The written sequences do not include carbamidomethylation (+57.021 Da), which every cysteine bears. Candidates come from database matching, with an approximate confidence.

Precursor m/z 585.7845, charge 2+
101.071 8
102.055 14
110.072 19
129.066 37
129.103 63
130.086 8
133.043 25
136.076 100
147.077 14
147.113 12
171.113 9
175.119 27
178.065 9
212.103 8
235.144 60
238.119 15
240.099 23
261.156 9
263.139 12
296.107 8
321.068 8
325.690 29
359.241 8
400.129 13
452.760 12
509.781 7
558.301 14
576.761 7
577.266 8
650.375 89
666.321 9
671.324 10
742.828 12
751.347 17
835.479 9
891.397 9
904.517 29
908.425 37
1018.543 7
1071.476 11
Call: VYGNANQYNK
Confidence in the match: 95%
Elemental formula: C51H75N15O17
Monoisotopic mass: 1169.5465 Da
Mass error: +6.8 ppm
Termini: one end was not made by the enzyme
Fragment assignments: 101.071 = immonium Q, 129.103 = y1-H2O+, 130.086 = y1-NH3+, 136.076 = immonium Y, 147.113 = y1+, 235.144 = a2+, 261.156 = y2+, 263.139 = b2+, 577.266 = p-NH3++, 666.321 = y5+, 891.397 = y8-NH3+, 908.425 = y8+

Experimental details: The sample was digested using trypsin. The measurements used Q Exactive as the mass spectrometer and HCD for fragmentation.